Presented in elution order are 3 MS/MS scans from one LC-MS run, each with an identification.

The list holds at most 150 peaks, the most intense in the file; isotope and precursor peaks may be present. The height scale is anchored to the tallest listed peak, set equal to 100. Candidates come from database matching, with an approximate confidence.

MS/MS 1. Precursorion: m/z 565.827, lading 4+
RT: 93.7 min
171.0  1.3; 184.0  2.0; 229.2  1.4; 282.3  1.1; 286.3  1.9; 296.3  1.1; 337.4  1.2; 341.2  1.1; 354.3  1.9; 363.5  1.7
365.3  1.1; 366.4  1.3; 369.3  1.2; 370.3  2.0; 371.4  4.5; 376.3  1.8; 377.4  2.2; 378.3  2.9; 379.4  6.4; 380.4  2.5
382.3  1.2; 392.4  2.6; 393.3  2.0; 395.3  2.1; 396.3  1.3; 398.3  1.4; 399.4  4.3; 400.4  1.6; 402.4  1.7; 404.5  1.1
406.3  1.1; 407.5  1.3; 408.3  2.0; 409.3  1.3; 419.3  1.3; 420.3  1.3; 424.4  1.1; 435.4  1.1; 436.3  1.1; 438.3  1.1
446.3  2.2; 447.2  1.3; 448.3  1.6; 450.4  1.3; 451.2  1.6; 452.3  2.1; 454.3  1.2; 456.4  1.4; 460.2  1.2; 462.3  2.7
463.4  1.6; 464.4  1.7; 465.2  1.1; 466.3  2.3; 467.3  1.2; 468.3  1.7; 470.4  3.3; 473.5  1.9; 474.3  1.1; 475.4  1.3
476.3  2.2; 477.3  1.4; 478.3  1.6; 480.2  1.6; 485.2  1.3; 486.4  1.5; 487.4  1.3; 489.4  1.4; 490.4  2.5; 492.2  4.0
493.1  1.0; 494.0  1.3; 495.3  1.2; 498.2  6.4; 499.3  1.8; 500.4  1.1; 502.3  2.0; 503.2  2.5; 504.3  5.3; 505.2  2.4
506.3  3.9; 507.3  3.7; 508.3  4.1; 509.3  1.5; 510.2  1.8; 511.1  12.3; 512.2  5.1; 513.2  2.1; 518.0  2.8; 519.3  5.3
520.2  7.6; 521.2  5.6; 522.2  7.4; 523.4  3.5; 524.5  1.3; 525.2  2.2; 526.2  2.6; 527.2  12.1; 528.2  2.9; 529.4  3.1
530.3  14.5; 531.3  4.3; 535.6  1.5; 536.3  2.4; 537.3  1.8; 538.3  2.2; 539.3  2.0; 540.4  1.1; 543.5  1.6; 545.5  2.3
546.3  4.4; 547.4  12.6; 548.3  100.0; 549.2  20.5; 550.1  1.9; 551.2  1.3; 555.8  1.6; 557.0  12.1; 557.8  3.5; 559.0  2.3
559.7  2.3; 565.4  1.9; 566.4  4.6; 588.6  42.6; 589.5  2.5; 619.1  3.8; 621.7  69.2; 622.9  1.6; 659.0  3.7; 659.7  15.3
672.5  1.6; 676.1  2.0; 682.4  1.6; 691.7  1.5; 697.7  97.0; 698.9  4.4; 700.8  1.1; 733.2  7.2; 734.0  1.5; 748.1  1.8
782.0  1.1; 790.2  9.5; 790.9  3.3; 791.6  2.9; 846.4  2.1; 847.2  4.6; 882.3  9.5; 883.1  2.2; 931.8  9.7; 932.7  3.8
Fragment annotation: 511.1 = y9++ | 790.2 = y14++ | 527.2 = y14+++ | 882.3 = y16++ +AI | 588.6 = y16+++ | 931.8 = y17++ +V | 621.7 = y17+++ | 697.7 = y19+++ +DI | 498.2 = b5 | 499.3 = b5 isotope
Likeliest peptide: GIDIVAINDLTDPKTLAHLLK, secure

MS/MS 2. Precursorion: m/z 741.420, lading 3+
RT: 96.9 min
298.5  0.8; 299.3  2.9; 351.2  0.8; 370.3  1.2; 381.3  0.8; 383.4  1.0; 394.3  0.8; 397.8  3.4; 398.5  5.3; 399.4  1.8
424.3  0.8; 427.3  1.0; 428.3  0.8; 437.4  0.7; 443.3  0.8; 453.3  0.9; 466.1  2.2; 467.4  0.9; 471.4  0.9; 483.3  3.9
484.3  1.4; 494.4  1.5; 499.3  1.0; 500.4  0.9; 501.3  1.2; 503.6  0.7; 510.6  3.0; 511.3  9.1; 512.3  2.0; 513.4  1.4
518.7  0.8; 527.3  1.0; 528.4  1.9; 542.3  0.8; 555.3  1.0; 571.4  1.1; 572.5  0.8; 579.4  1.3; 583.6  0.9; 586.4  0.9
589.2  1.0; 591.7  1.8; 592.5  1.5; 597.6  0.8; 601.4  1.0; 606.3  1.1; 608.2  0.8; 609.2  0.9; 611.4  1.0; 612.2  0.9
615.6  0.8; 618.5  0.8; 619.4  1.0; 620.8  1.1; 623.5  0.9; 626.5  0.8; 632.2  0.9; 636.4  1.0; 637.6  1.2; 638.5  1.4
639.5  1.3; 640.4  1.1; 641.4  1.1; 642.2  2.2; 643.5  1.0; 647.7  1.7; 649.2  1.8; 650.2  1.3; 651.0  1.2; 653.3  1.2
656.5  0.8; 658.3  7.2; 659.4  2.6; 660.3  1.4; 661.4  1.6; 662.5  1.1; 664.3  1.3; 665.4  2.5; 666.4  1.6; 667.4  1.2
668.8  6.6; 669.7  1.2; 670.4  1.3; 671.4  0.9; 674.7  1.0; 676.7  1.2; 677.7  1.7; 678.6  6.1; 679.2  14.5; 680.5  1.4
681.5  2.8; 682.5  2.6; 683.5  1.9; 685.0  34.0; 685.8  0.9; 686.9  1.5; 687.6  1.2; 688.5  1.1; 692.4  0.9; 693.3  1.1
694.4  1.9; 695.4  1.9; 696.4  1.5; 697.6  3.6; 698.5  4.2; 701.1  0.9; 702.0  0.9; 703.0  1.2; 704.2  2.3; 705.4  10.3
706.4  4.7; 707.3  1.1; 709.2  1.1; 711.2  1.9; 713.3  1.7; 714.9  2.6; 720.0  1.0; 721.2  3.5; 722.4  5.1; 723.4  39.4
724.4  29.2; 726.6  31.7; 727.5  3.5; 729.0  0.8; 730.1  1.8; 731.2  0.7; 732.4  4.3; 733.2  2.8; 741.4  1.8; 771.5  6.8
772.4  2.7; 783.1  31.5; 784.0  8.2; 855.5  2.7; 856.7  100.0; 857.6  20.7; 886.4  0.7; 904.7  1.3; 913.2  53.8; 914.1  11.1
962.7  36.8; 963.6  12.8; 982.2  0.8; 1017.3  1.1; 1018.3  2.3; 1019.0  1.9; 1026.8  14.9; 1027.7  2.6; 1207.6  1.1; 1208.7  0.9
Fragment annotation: 668.8 = y12++ | 726.6 = y13++ +D | 783.1 = y14++ +L | 856.7 = y15++ +F | 913.2 = y16++ +L | 962.7 = y17++ +V | 1026.8 = y18++ +Q | 685.0 = y18+++ | 299.3 = b3 +GIQ | 511.3 = b5 +VL | 771.5 = b7 +FL | 483.3 = a5 | 512.3 = b5 isotope | 772.4 = b7 isotope
Likeliest peptide: GIQVLFLDNDSLVSVSKFIK, probable

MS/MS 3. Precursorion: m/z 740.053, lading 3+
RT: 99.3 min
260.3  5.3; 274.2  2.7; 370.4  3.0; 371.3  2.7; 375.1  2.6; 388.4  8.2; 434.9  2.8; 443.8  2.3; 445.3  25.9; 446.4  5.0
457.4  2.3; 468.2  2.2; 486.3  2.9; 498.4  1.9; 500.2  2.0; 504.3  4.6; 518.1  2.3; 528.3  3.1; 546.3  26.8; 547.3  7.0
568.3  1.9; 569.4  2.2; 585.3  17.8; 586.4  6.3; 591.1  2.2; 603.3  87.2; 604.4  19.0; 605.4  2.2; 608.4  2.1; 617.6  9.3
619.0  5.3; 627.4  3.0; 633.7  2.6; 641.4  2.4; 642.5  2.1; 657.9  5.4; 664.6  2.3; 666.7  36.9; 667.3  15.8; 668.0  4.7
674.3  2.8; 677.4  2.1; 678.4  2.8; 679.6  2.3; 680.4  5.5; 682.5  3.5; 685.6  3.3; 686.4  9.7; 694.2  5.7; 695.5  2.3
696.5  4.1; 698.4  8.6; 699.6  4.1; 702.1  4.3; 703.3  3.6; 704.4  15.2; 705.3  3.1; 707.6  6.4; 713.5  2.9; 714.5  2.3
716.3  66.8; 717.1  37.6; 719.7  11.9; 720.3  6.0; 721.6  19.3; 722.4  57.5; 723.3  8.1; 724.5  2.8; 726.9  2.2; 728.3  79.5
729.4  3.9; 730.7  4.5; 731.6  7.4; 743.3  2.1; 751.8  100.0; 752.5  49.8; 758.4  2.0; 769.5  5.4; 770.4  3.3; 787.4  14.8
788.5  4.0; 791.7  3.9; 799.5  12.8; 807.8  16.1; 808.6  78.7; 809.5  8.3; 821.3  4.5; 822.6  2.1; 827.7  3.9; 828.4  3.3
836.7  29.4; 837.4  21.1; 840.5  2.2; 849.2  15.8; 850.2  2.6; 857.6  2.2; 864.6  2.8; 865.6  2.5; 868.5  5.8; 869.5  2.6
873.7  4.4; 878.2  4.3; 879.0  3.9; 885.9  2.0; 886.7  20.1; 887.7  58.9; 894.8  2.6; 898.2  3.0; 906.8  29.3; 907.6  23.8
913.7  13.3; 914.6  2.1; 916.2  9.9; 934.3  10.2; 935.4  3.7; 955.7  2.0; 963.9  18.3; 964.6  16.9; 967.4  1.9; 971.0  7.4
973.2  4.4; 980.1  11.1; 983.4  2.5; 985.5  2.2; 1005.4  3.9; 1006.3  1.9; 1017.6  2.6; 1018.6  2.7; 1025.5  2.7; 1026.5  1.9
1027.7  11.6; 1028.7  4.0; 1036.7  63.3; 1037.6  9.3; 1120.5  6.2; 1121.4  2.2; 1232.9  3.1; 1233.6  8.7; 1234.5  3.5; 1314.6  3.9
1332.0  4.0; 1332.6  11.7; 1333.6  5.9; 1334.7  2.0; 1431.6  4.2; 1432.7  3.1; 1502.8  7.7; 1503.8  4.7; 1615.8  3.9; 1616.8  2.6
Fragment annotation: 260.3 = y2 +IK | 388.4 = y3 +Q | 445.3 = y4 +G | 546.3 = y5 +T | 603.3 = y6 +G | 787.4 = y8 +AL | 985.5 = y10 +VV | 274.2 = b3 +SGE | 375.1 = b4 +T | 504.3 = b5 +E | 720.3 = b7 +DT | 821.3 = b8 +T | 934.3 = b9 +I | 1005.4 = b10 +A | 1120.5 = b11 +D | 1233.6 = b12 +L | 617.6 = b12++ | 1332.6 = b13 +V | 666.7 = b13++ | 1431.6 = b14 +V | 751.8 = b15++ +A | 1615.8 = b16 +L | 808.6 = b16++ | 836.7 = b17++ +G | 887.7 = b18++ +T | 916.2 = b19++ +G | 980.1 = b20++ +Q | 1036.7 = b21++ +I | 528.3 = y5-H2O | 585.3 = y6-H2O | 698.4 = y7-H2O | 769.5 = y8-H2O | 868.5 = y9-H2O | 849.2 = y17-H2O++ | 913.7 = y18-H2O++ | 1314.6 = b13-H2O | 799.5 = b16-H2O++ | 1027.7 = b21-H2O++ | 716.3 = b14++ or y7 | 446.4 = y4 isotope | 547.3 = y5 isotope | 604.4 = y6 isotope | 788.5 = y8 isotope | 935.4 = b9 isotope | 1006.3 = b10 isotope | 1121.4 = b11 isotope | 1234.5 = b12 isotope | 1333.6 = b13 isotope | 1432.7 = b14 isotope | 1616.8 = b16 isotope
Likeliest peptide: SGETEDTTIADLVVALGTGQIK, secure

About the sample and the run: Sampled organism(s): Borreliella burgdorferi. Gradient profiling of Borrelia burgdorferi lysate on a glycerol gradient to find RNA-binding proteins that co-sediment with small RNAs and nascent mRNAs. Proteins in each gradient fraction of one lysate were identified by label-free LC-MS/MS; candidate proteins were then tested for RNA chaperone activity in vitro. Recorded for this sample: run type: fraction series; strain: B31-5A4; material: cell lysate; medium: BSK-II medium; extract: glycerol gradient 10-40% fraction; fraction: fraction 4. Digestion: trypsin. Mass spectrometer: LTQ Orbitrap Velos. Fragmentation method: CID. Expect fragment mass errors of up to 0.5 m/z.